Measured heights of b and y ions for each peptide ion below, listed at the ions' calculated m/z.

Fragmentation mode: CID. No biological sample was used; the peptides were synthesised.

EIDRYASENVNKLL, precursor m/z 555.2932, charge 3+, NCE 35
187.144 1 [y(3)^2+] | 243.134 1 [b(2)] |
245.186 2 [y(2)] | 350.721 3 [y(6)^2+] |
373.281 1 [y(3)] | 374.685 2 [b(6)^2+] |
458.759 3 [y(8)^2+] | 482.722 3 [b(8)^2+] |
487.324 15 [y(4)] | 539.744 5 [b(9)^2+] |
575.809 1 [y(10)^2+] | 586.392 4 [y(5)] |
589.278 9 [b(10)^2+] | 646.299 1 [b(11)^2+] |
700.435 6 [y(6)] | 710.347 28 [b(12)^2+] |
711.373 9 [y(12)^2+] | 748.362 3 [b(6)] |
766.889 100 [b(13)^2+] | 767.915 12 [y(13)^2+] |
829.478 1 [y(7)] | 916.510 2 [y(8)] |
964.437 1 [b(8)]

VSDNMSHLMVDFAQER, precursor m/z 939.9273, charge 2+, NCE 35
304.162 2 [y(2)] | 416.178 2 [b(4)] |
432.220 5 [y(3)] | 503.257 11 [y(4)] |
547.218 4 [b(5)] | 623.306 6 [y(10)^2+] |
634.250 3 [b(6)] | 650.326 99 [y(5)] |
666.822 5 [y(11)^2+] | 732.342 5 [y(12)^2+] |
765.353 63 [y(6)] | 771.309 26 [b(7)] |
789.364 40 [y(13)^2+] | 846.877 19 [y(14)^2+] |
864.421 44 [y(7)] | 884.393 50 [b(8)] |
890.393 15 [y(15)^2+] | 995.461 100 [y(8)] |
1015.434 30 [b(9)] | 1108.546 63 [y(9)] |
1114.502 34 [b(10)] | 1229.529 56 [b(11)] |
1245.604 42 [y(10)] | 1332.636 36 [y(11)] |
1376.597 8 [b(12)] | 1447.634 6 [b(13)] |
1463.677 3 [y(12)] | 1575.693 3 [b(14)] |
1577.720 2 [y(13)] | 1704.736 6 [b(15)]

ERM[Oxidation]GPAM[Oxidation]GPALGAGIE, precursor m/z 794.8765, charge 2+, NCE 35
261.145 1 [y(2)] | 286.151 1 [b(2)] |
318.166 4 [y(3)] | 389.203 4 [y(4)] |
433.186 3 [b(3)] | 446.225 10 [y(5)] |
480.207 2 [b(9)^2+] | 490.208 3 [b(4)] |
515.726 2 [b(10)^2+] | 559.309 16 [y(6)] |
572.268 5 [b(11)^2+] | 587.261 4 [b(5)] |
600.779 2 [b(12)^2+] | 630.346 9 [y(7)] |
636.297 24 [b(13)^2+] | 658.298 12 [b(6)] |
664.808 40 [b(14)^2+] | 721.350 100 [b(15)^2+] |
727.398 8 [y(8)] | 730.355 8 [y(15)^2+] |
784.420 9 [y(9)] | 805.333 7 [b(7)] |
862.355 5 [b(8)] | 931.455 7 [y(10)] |
959.407 3 [b(9)] | 1002.492 2 [y(11)] |
1030.444 13 [b(10)] | 1099.545 6 [y(12)] |
1143.529 26 [b(11)] | 1156.567 4 [y(13)] |
1200.550 4 [b(12)] | 1271.587 7 [b(13)] |
1303.602 3 [y(14)] | 1328.609 3 [b(14)]

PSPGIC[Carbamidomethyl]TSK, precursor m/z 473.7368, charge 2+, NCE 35
185.092 24 [b(2)] | 381.694 97 [y(7)^2+] |
425.210 8 [y(8)^2+] | 452.250 3 [b(5)] |
495.223 4 [y(4)] | 608.307 2 [y(5)] |
665.329 4 [y(6)] | 762.381 100 [y(7)] |
849.413 6 [y(8)]

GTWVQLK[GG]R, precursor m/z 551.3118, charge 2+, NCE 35
159.076 7 [b(2)] | 175.119 7 [y(1)] |
345.156 22 [b(3)] | 379.238 2 [y(5)^2+] |
417.257 38 [y(2)] | 444.224 22 [b(4)] |
464.256 16 [b(7)^2+] | 472.277 70 [y(6)^2+] |
522.801 12 [y(7)^2+] | 530.341 40 [y(3)] |
572.283 5 [b(5)] | 658.399 100 [y(4)] |
685.367 10 [b(6)] | 757.468 46 [y(5)] |
927.505 14 [b(7)] | 943.547 4 [y(6)]

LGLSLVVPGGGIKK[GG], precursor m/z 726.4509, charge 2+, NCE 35
261.156 3 [y(1)] | 371.229 2 [b(4)] |
389.251 3 [y(2)] | 484.313 4 [b(5)] |
541.340 1 [y(10)^2+] | 559.356 1 [y(4)] |
583.381 12 [b(6)] | 584.856 4 [y(11)^2+] |
616.378 2 [y(5)] | 641.398 3 [y(12)^2+] |
669.909 5 [y(13)^2+] | 673.399 4 [y(6)] |
682.450 22 [b(7)] | 770.452 100 [y(7)] |
836.524 1 [b(9)] | 869.520 29 [y(8)] |
968.589 15 [y(9)] | 1063.651 3 [b(12)] |
1081.673 3 [y(10)] | 1168.705 1 [y(11)] |
1191.746 3 [b(13)]

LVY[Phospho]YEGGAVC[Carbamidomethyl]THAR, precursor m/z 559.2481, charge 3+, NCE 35
175.119 3 [y(1)] | 213.160 4 [b(2)] |
242.635 1 [y(4)^2+] | 246.156 3 [y(2)] |
322.650 9 [y(5)^2+] | 372.185 7 [y(6)^2+] |
383.215 6 [y(3)] | 407.703 3 [y(7)^2+] |
436.214 3 [y(8)^2+] | 456.189 7 [b(3)] |
464.725 11 [y(9)^2+] | 484.263 12 [y(4)] |
529.246 13 [y(10)^2+] | 610.777 10 [y(11)^2+] |
619.253 2 [b(4)] | 644.293 27 [y(5)] |
715.794 3 [b(12)^2+] | 732.292 100 [y(12)^2+] |
743.362 8 [y(6)] | 748.295 3 [b(5)] |
751.313 5 [b(13)^2+] | 781.827 16 [y(13)^2+] |
805.317 1 [b(6)] | 814.399 1 [y(7)] |
862.338 5 [b(7)] | 871.420 2 [y(8)] |
928.442 3 [y(9)] | 933.375 14 [b(8)] |
1032.444 3 [b(9)]

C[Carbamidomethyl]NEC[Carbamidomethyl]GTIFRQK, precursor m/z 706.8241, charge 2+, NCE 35
275.081 31 [b(2)] | 396.740 3 [y(6)^2+] |
404.123 49 [b(3)] | 431.272 43 [y(3)] |
505.266 19 [y(8)^2+] | 564.154 13 [b(4)] |
569.742 15 [b(9)^2+] | 569.787 21 [y(9)^2+] |
578.341 100 [y(4)] | 621.176 6 [b(5)] |
626.809 31 [y(10)^2+] | 633.771 18 [b(10)^2+] |
691.425 45 [y(5)] | 722.223 6 [b(6)] |
792.473 22 [y(6)] | 835.307 9 [b(7)] |
849.494 64 [y(7)] | 982.376 4 [b(8)] |
1009.525 73 [y(8)] | 1138.477 58 [b(9)] |
1266.535 16 [b(10)]

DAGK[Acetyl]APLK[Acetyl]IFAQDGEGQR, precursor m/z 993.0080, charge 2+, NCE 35
303.178 1 [y(2)] | 360.199 12 [y(3)] |
414.198 10 [b(4)] | 485.235 34 [b(5)] |
489.242 4 [y(4)] | 546.263 22 [y(5)] |
661.290 28 [y(6)] | 695.372 10 [b(7)] |
750.894 25 [y(13)^2+] | 786.412 33 [y(14)^2+] |
789.349 26 [y(7)] | 841.923 2 [b(16)^2+] |
860.386 48 [y(8)] | 865.478 34 [b(8)] |
871.465 7 [y(15)^2+] | 899.976 16 [y(16)^2+] |
935.495 10 [y(17)^2+] | 978.562 47 [b(9)] |
1007.454 65 [y(9)] | 1120.538 48 [y(10)] |
1125.630 25 [b(10)] | 1196.667 17 [b(11)] |
1290.644 24 [y(11)] | 1324.726 18 [b(12)] |
1403.728 2 [y(12)] | 1439.753 10 [b(13)] |
1496.774 2 [b(14)] | 1500.781 100 [y(13)] |
1571.818 24 [y(14)] | 1625.817 9 [b(15)] |
1810.897 5 [b(17)]

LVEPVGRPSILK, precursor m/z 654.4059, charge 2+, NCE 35
213.160 9 [b(2)] | 260.197 4 [y(2)] |
342.202 6 [b(3)] | 483.808 100 [y(9)^2+] |
524.811 3 [b(10)^2+] | 538.324 2 [b(5)] |
548.330 61 [y(10)^2+] | 557.366 10 [y(5)] |
581.353 2 [b(11)^2+] | 595.345 1 [b(6)] |
597.864 7 [y(11)^2+] | 713.467 2 [y(6)] |
751.446 9 [b(7)] | 770.488 14 [y(7)] |
869.557 5 [y(8)] | 935.531 1 [b(9)] |
966.609 69 [y(9)] | 1048.615 13 [b(10)] |
1095.652 19 [y(10)] | 1161.699 17 [b(11)]

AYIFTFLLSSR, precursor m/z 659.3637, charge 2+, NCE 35
235.108 17 [b(2)] | 262.151 18 [y(2)] |
348.192 19 [b(3)] | 349.183 84 [y(3)] |
462.267 48 [y(4)] | 495.260 10 [b(4)] |
542.313 18 [y(9)^2+] | 575.351 33 [y(5)] |
596.308 17 [b(5)] | 623.845 3 [y(10)^2+] |
722.420 36 [y(6)] | 743.376 21 [b(6)] |
823.467 40 [y(7)] | 856.460 33 [b(7)] |
969.544 81 [b(8)] | 970.536 100 [y(8)] |
1056.576 27 [b(9)] | 1083.620 31 [y(9)] |
1143.609 2 [b(10)]

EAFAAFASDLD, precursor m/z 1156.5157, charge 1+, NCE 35
490.230 5 [b(5)] | 520.225 1 [y(5)] |
637.298 10 [b(6)] | 667.293 11 [y(6)] |
708.335 18 [b(7)] | 738.330 5 [y(7)] |
795.367 10 [b(8)] | 809.368 4 [y(8)] |
910.394 43 [b(9)] | 956.436 5 [y(9)] |
1023.478 100 [b(10)]